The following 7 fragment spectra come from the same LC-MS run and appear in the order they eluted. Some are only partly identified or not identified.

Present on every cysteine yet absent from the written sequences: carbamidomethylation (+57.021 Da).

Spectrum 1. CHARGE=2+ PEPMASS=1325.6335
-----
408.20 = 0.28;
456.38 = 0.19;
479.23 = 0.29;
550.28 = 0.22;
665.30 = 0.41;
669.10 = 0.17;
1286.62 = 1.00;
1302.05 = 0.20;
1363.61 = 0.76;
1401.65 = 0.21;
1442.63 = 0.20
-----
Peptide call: AQAHAADLQLNDDPSEAENKEQVR via the M+1 peak
Estimated probability: 0.90
Runners-up: none found
Formula: C108H173N35O43
Explained intensity: 81%
Protein's organism: Leishmania tarentolae
Order taken from the database: A1-H4, L8-D12, P14-R24
Assigned peaks: 1286.62 is y11, 1401.65 is y12, 408.20 is b4, 479.23 is b5, 550.28 is b6, 665.30 is b7, 1363.61 is b13

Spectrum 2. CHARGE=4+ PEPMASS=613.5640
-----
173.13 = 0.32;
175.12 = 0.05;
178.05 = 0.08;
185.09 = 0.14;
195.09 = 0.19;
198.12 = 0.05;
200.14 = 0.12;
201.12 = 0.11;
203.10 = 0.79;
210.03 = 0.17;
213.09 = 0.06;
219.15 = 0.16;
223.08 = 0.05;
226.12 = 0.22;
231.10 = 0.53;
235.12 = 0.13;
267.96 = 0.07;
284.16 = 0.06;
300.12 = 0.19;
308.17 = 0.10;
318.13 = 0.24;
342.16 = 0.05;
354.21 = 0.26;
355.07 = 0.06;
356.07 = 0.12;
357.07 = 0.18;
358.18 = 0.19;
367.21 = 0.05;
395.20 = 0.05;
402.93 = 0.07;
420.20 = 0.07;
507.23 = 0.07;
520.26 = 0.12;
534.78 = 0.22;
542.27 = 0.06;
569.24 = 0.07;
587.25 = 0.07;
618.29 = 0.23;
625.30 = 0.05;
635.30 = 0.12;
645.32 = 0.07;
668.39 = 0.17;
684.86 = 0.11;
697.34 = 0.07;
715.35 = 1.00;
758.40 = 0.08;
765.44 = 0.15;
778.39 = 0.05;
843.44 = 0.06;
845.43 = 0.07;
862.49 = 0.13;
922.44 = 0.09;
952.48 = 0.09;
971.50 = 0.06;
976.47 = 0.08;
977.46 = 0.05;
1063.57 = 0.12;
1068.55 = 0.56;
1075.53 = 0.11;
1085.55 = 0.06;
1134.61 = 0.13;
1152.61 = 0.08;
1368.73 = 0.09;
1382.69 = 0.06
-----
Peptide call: TESIGHFGFVHGIPGAKPPNMEK via the M+1 peak
Estimated probability: 0.99
Runners-up: none found
Formula: C111H168N30O31S
Explained intensity: 64%
Protein's organism: Leishmania tarentolae
Order taken from the database: T1-E2, I4-H6, F7-V10, H11-G12, G15-A16, P19-K23
Assigned peaks: 618.29 is y5, 715.35 is y6, 358.18 is y6++, 843.44 is y7, 971.50 is y9, 1068.55 is y10, 534.78 is y10++, 231.10 is b2, 318.13 is b3, 625.30 is b6, 1075.53 is b10, 635.30 is b12++, 1382.69 is b13, 697.34 is y6-H2O, 213.09 is b2-H2O, 300.12 is b3-H2O, 203.10 is a2, 173.13 is internal SI-CO, 195.09 is internal GH, 200.14 is internal AK, 201.12 is internal SI, 226.12 is internal PGA, 308.17 is internal IGH, 342.16 is internal GHF, 354.21 is internal PGAK, 395.20 is internal SIGH, 569.24 is internal PPNME

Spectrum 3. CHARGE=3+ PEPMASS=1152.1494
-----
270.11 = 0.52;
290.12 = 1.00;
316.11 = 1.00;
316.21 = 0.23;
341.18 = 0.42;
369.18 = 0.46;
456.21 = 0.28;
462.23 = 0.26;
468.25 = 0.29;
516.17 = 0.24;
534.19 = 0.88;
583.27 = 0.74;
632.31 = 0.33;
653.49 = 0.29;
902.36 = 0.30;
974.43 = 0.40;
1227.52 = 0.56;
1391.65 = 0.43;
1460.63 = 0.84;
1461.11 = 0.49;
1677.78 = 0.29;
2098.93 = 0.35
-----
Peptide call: SMAEDPGDVVDGEEDDDGSAAGAATGERTWWEK via the M+1 peak
Estimated probability: 0.60
Runners-up: anything else, 0.40
Assigned peaks: 462.23 is y3, 632.31 is y10++, 1391.65 is y12, 1677.78 is y16, 1460.63 is y28++, 290.12 is b3, 534.19 is b5, 902.36 is b9, 516.17 is b5-H2O, 270.11 is internal DPG, 316.11 is internal AED, 369.18 is internal PGDV, 468.25 is internal PGDVV, 583.27 is internal PGDVVD

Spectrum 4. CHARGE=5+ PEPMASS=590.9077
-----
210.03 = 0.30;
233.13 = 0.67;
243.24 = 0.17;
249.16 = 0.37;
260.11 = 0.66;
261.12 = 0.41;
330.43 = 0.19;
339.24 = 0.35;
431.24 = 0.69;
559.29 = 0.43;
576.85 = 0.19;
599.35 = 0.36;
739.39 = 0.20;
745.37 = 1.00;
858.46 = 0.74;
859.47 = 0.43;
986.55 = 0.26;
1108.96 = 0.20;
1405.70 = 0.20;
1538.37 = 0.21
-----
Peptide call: MQAMHGVYLGKNYPYPLKLWQGAQR via the M+1 peak
Estimated probability: 0.90
Runners-up: none found
Formula: C136H205N37O33S2
Explained intensity: 69%
Protein's organism: Leishmania tarentolae
Order taken from the database: M1-Q2, A3-L17, G22-R25
Assigned peaks: 431.24 is y4, 559.29 is y5, 745.37 is y6, 858.46 is y7, 986.55 is y8, 260.11 is b2, 233.13 is internal YP-CO, 261.12 is internal YP, 339.24 is internal PLK, 599.35 is internal PYPLK

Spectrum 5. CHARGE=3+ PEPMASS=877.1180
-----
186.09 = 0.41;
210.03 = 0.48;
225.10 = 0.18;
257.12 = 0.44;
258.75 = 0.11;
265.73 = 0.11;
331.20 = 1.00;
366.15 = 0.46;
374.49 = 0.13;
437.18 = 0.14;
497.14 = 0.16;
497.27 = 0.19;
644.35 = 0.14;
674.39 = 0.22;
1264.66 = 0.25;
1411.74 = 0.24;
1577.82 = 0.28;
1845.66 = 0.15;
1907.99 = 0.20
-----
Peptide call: NAAFM(+15.99)AVPGTAAVFPEHVQPFVPSK via the M+1 peak
Estimated probability: 0.90
Runners-up: none found
Formula: C122H182N30O33S
Explained intensity: 64%
Protein's organism: Leishmania tarentolae
Order taken from the database: N1-A2, F4-V7, P8-V13, P15-Q19, P20-V22, P23-K25
Assigned peaks: 331.20 is y3, 674.39 is y6, 1264.66 is y11, 1411.74 is y12, 1907.99 is y18, 186.09 is b2, 257.12 is b3, 366.15 is internal AFM(+15.99), 497.27 is internal PGTAAV

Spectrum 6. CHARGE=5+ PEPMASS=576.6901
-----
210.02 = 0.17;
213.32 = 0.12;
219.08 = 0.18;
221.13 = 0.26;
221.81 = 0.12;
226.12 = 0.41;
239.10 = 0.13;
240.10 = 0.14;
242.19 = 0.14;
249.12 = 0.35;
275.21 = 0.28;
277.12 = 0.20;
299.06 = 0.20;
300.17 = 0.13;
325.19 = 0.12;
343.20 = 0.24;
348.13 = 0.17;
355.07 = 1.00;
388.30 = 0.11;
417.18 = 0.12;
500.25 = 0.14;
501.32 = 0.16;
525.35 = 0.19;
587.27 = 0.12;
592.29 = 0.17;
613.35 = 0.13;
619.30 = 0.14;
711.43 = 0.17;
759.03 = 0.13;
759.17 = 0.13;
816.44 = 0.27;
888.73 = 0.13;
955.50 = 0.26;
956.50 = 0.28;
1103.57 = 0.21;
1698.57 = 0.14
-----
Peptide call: AIGTFEEQANKIWADTFDEWHLKK via the M+2 peak
Estimated probability: 0.80
Runners-up: AIGTFEEQAN(+0.98)KIWADTFDEWHLKK via the M+1 peak, 0.10; anything else, 0.10
Protein's organism: Leishmania tarentolae
Assigned peaks for the leading candidate: 275.21 is y2, 388.30 is y3, 525.35 is y4, 711.43 is y5, 955.50 is y7, 343.20 is b4, 619.30 is b6, 325.19 is b4-H2O, 956.50 is y7 isotope

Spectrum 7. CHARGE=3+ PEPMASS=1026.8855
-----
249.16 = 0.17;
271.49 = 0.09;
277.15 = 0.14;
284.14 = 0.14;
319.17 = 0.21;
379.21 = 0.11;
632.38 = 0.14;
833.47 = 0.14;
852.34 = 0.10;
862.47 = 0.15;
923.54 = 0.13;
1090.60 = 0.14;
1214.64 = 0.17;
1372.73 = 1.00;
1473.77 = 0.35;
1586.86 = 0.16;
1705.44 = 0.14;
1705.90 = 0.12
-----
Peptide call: TAVGEKNQVSSLIYLTPWQVTESIIGSR via the M+2 peak
Estimated probability: 0.90
Runners-up: none found
Formula: C137H222N36O44
Explained intensity: 73%
Protein's organism: Leishmania tarentolae
Order taken from the database: T1-L12, I13-Y14, P17-V20, T21-E22, S23-I25, G26-R28
Assigned peaks: 319.17 is y3, 632.38 is y6, 862.47 is y8, 1372.73 is y12, 1473.77 is y13, 1586.86 is y14, 1214.64 is b12, 249.16 is internal IY-CO, 277.15 is internal IY, 284.14 is internal PW

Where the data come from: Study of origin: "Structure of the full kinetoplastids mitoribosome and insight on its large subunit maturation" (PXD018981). The study covers Leishmania tarentolae and Trypanosoma cruzi cruzi. Digestion enzyme: trypsin. Spectra were acquired by HCD fragmentation; the instrument was Q Exactive.